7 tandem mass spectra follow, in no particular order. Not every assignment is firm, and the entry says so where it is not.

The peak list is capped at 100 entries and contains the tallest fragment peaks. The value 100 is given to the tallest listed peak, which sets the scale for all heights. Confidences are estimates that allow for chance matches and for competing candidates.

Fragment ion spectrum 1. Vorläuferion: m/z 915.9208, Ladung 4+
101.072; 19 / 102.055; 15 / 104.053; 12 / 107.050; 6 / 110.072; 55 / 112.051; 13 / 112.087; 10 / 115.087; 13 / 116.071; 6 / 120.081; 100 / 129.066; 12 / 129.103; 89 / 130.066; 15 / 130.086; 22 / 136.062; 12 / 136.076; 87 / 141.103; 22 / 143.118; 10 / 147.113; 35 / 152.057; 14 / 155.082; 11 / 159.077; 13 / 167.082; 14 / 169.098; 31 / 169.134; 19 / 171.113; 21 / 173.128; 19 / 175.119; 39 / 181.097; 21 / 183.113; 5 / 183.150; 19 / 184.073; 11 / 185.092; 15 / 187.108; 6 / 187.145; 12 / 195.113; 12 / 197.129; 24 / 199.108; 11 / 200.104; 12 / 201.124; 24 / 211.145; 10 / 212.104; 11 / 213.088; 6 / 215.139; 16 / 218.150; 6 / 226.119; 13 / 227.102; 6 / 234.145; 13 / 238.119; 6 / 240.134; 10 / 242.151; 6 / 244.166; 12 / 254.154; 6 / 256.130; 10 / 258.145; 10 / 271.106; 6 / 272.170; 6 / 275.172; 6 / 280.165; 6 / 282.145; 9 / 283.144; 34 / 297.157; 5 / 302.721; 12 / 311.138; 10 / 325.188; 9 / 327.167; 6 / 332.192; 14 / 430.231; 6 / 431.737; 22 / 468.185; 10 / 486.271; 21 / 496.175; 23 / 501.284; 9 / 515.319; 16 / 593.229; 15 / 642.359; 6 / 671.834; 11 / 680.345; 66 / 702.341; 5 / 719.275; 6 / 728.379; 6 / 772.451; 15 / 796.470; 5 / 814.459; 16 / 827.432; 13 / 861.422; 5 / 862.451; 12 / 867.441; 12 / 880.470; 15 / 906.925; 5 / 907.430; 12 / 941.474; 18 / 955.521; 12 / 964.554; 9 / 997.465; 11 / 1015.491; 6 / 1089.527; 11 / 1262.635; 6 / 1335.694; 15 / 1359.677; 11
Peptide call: no reliable match

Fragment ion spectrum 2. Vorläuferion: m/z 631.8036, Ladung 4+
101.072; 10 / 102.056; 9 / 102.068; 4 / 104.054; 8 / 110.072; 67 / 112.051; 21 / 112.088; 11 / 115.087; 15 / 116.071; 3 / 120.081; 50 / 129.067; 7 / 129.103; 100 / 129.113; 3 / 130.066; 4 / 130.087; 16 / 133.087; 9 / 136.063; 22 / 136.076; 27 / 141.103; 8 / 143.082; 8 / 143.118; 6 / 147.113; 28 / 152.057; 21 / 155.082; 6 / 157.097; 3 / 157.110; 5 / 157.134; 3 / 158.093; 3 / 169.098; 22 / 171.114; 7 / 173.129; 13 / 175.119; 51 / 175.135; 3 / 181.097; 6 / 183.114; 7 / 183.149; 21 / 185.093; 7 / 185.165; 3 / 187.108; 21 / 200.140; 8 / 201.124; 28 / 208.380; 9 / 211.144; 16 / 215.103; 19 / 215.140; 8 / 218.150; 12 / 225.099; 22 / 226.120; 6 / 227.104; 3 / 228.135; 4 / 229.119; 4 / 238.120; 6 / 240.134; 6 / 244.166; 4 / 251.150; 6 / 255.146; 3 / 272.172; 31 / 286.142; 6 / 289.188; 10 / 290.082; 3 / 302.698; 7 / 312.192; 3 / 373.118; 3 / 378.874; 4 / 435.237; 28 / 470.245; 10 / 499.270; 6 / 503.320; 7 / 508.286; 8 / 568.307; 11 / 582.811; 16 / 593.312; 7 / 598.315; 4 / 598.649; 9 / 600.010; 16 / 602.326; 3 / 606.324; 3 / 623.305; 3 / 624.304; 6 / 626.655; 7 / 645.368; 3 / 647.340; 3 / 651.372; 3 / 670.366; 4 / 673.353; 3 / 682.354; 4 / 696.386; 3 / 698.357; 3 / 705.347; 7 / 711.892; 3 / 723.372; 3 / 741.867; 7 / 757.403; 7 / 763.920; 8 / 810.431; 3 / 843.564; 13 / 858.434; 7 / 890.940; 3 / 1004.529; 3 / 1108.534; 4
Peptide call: HSPIPLTPTS[+79.9663]PAHSYTSSIAHSR
Probability: 75%
Alternative assignments: HSPIPLT[+79.9663]PTSPAHSYTSSIAHSR (prob. 20%)
Peak assignments for the first candidate: immonium H (110.07), immonium R-NH3 (112.09), immonium R (129.11), immonium Y (136.08), y1-H2O (157.11), y1-NH3 (158.09), y1 (175.12), b2 (225.10), internal-PLT (312.19), b4 (435.24), y4 (470.25), y11++ (623.31), b6 (645.37), y6 (670.37), y14-H3PO4++ (741.87), y7 (757.40), y8 (858.43), y10 (1108.53)

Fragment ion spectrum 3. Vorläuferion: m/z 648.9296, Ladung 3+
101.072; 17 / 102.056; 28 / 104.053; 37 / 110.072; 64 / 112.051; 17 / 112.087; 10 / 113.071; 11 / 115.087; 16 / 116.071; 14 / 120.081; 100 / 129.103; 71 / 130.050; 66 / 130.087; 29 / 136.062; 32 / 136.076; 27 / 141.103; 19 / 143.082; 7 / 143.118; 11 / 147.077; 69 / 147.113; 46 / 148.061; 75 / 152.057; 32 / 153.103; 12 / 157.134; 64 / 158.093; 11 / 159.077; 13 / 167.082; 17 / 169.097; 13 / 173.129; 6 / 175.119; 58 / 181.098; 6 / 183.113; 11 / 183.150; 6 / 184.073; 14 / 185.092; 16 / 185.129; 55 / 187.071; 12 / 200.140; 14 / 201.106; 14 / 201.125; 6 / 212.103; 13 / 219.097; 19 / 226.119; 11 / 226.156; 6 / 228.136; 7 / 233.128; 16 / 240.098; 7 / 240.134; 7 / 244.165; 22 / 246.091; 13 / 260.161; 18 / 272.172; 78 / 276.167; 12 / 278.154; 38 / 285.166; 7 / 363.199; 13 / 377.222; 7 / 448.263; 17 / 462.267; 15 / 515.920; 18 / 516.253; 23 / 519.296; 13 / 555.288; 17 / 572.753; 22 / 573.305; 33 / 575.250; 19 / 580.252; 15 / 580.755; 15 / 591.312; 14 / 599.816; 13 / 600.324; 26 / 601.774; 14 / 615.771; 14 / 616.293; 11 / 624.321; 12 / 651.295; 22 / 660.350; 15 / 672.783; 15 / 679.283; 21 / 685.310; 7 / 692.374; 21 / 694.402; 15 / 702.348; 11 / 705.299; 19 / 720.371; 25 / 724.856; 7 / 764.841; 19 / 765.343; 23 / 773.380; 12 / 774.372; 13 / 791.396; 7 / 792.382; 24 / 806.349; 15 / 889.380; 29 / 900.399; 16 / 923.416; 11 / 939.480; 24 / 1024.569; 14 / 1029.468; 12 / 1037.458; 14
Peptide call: ERLSSFAS[+79.9663]DDS[+79.9663]AAAVMK
Probability: 98%
Peak assignments: a1 (102.06), immonium M (104.05), immonium R-NH3 (112.09), immonium F (120.08), y1-H2O (129.10), y1-NH3 (130.09), y1 (147.11), y2 (278.15), y3 (377.22), y4 (448.26), y5 (519.30), b5-H2O (555.29), b5 (573.31), a6 (692.37), b6-H2O (702.35), b6 (720.37), b7-NH3 (774.37), b7 (791.40)

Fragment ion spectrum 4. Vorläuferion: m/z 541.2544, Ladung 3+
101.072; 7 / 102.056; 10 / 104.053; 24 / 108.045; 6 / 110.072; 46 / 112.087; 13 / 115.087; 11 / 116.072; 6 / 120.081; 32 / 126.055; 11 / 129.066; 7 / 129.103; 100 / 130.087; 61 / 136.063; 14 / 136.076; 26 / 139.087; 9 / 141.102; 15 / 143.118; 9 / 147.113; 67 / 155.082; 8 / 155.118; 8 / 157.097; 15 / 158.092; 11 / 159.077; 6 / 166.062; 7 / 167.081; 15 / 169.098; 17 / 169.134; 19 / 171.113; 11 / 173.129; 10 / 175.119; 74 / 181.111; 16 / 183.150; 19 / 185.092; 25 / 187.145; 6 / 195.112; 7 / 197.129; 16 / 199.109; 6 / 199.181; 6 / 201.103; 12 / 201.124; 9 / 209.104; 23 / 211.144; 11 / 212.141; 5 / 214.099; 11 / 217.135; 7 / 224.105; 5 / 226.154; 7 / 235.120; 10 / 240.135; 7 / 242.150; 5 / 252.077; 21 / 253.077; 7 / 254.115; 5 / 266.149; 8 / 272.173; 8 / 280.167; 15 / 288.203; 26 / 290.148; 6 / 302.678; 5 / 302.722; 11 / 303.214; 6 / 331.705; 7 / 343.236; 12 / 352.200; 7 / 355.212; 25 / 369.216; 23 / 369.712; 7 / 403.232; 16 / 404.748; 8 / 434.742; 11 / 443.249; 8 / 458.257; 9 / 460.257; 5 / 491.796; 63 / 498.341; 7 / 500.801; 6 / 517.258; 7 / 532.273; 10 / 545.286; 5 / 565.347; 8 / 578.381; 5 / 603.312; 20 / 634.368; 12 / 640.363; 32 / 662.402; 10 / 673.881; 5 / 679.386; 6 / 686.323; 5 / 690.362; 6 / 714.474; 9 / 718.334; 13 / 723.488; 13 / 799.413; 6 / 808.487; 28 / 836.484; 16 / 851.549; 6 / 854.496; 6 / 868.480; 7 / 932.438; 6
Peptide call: SPS[+79.9663]PLKDVDAELDR
Probability: 70%
Alternative assignments: S[+79.9663]PSPLKDVDAELDR (prob. 15%)
Peak assignments for the first candidate: immonium E (102.06), immonium R-NH3 (112.09), a2 (157.10), y1-NH3 (158.09), b2-H2O (167.08), y1 (175.12), b2 (185.09), b3-H3PO4 (254.12), y2 (290.15), y3 (403.23), y4 (532.27), y5 (603.31), y6 (718.33), y8 (932.44)

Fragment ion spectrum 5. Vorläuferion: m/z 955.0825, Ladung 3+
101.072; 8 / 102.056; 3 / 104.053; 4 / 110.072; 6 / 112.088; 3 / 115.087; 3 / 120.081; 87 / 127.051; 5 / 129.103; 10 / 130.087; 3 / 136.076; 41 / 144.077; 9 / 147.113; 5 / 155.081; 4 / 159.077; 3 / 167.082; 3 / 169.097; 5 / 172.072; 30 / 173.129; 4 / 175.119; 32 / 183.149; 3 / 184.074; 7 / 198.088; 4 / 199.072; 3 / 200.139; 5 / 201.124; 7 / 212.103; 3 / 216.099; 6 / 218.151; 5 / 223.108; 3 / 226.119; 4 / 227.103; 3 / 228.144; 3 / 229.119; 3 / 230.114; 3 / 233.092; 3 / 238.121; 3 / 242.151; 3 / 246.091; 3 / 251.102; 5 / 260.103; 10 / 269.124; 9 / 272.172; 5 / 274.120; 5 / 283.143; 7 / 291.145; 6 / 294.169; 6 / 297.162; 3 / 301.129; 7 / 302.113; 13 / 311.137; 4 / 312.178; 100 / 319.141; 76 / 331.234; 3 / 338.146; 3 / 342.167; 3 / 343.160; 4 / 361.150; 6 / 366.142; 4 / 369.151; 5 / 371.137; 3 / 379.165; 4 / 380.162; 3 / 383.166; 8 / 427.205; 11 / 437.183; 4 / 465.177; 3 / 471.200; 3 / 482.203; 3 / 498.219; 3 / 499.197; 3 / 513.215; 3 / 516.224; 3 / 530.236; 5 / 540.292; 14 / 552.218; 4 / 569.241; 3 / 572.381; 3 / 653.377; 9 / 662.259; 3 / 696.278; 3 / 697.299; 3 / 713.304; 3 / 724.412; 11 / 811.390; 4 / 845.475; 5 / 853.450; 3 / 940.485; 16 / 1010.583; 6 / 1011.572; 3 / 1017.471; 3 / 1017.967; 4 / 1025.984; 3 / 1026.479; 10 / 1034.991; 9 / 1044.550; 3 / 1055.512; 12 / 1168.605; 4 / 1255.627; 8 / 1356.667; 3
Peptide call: NGFYSQPGNNFS[+79.9663]NTSIDSEALLDHR
Probability: 90%
Alternative assignments: NGFYSQPGNNFSNT[+79.9663]SIDSEALLDHR (prob. 10%)
Peak assignments for the first candidate: immonium Q (101.07), immonium E (102.06), immonium H (110.07), immonium R-NH3 (112.09), immonium F (120.08), immonium Y (136.08), a2 (144.08), internal-PG (155.08), b2 (172.07), internal-SI-CO (173.13), y1 (175.12), internal-SQ-H2O (198.09), internal-SI (201.12), internal-SQ (216.10), internal-YS-CO (223.11), internal-QP (226.12), internal-ID (229.12), internal-YS-H2O (233.09), internal-YS (251.10), internal-PGN (269.12), internal-FY-CO (283.14), a3 (291.15), y2-H2O (294.17), b3-H2O (301.13), b3-NH3 (302.11), internal-FY (311.14), y2 (312.18), b3 (319.14), internal-PGNN (383.17), y3 (427.21), b4-NH3 (465.18), b4 (482.20), internal-PGNNF (530.24), y4 (540.29), b5 (569.24), y5 (653.38), b6 (697.30), y6 (724.41), y7 (853.45), y8 (940.49), y19-H3PO4++ (1034.99), y9 (1055.51), y10 (1168.61), y11 (1255.63), y12 (1356.67)

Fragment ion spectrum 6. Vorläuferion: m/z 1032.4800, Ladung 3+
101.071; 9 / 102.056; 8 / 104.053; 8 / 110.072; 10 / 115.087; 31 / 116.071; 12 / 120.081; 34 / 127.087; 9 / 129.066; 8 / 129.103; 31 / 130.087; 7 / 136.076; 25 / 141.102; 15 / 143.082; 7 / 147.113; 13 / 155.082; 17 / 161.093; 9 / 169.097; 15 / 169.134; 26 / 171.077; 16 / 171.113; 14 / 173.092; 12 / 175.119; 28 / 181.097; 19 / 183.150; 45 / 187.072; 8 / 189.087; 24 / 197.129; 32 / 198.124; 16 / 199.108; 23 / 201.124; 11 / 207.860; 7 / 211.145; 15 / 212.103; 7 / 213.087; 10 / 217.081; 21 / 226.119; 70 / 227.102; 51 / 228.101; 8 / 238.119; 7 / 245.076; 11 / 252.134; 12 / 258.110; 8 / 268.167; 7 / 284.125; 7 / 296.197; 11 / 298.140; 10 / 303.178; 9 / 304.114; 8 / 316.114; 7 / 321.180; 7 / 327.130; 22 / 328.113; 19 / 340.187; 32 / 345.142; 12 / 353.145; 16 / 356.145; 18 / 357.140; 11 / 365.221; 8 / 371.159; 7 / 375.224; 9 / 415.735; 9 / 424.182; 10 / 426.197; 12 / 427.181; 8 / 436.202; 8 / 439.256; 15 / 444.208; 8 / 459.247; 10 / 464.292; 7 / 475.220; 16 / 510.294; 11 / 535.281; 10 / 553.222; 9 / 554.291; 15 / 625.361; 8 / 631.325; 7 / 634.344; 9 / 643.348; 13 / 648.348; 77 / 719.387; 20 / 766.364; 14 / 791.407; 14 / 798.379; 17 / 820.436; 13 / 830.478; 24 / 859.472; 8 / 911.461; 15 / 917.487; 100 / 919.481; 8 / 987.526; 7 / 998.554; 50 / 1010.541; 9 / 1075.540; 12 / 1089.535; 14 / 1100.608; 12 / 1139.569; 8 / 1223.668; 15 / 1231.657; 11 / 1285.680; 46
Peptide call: TDSAFLRPVLMSSASFS[+79.9663]EGDPTAPTFQR
Probability: 25%
Alternative assignments: TDSAFLRPVLMSSAS[+79.9663]FSEGDPTAPTFQR (prob. 25%); TDSAFLRPVLMS[+79.9663]SASFSEGDPTAPTFQR (prob. 20%); TDSAFLRPVLMSS[+79.9663]ASFSEGDPTAPTFQR (prob. 15%)
Peak assignments for the first candidate: immonium Q (101.07), immonium E (102.06), immonium M (104.05), immonium F (120.08), y1 (175.12), a2 (189.09), b2 (217.08), y2 (303.18), b3 (304.11), b4-H2O (357.14), internal-GDPT (371.16), y8++ (459.25), y5-NH3 (631.33), y5 (648.35), y6 (719.39), b7 (791.41), y7 (820.44), y8 (917.49), b9 (987.53), y10 (1089.54), b10 (1100.61), b11 (1231.66)

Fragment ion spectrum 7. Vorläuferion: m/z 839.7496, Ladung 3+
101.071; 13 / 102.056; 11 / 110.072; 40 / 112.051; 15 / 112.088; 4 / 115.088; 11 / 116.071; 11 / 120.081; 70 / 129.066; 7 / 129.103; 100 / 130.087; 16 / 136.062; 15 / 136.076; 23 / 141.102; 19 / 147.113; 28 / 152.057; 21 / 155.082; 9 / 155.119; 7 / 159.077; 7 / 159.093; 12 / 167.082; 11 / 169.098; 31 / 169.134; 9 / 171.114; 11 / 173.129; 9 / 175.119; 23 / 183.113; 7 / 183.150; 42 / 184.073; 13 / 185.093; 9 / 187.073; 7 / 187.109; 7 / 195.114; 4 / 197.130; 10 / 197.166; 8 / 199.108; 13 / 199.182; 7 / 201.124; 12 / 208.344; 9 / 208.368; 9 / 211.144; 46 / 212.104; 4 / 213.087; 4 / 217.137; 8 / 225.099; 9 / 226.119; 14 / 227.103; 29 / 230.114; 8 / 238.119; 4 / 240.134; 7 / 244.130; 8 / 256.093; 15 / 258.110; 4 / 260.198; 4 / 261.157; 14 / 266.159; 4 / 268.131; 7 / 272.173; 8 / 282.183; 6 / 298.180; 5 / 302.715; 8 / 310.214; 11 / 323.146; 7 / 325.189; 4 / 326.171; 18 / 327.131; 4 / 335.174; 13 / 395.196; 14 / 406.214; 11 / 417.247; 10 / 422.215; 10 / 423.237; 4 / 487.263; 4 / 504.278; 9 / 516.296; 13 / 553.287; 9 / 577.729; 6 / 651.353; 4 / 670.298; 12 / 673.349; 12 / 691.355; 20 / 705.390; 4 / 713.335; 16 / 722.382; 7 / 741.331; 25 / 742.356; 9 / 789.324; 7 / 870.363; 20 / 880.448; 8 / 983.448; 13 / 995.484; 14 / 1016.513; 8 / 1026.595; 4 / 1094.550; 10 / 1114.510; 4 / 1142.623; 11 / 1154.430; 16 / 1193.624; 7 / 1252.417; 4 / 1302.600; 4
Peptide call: GHQVS[+79.9663]TVPEVPLVVDSAAFSGVNK
Probability: 60%
Alternative assignments: GHQVST[+79.9663]VPEVPLVVDSAAFSGVNK (prob. 40%)
Peak assignments for the first candidate: immonium Q (101.07), immonium E (102.06), immonium H (110.07), immonium F (120.08), y1-H2O (129.10), y1-NH3 (130.09), y1 (147.11), internal-SAA-H2O (212.10), internal-SAA (230.11), y2-NH3 (244.13), y2 (261.16), internal-VPL (310.21), b3 (323.15), y6++ (326.17), y4 (417.25), b4 (422.22), y5 (504.28), y6 (651.35), b7-H3PO4 (691.36), y7 (722.38), b7 (789.32), y9 (880.45), y10 (995.48), b10-H3PO4 (1016.51), y11 (1094.55), b10 (1114.51), y12 (1193.62)

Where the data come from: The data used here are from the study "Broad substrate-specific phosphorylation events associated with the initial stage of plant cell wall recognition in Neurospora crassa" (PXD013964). Organism of origin: Neurospora crassa. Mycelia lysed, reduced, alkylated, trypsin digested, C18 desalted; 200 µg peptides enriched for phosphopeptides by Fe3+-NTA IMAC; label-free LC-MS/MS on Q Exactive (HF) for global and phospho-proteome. Digestion enzyme: trypsin.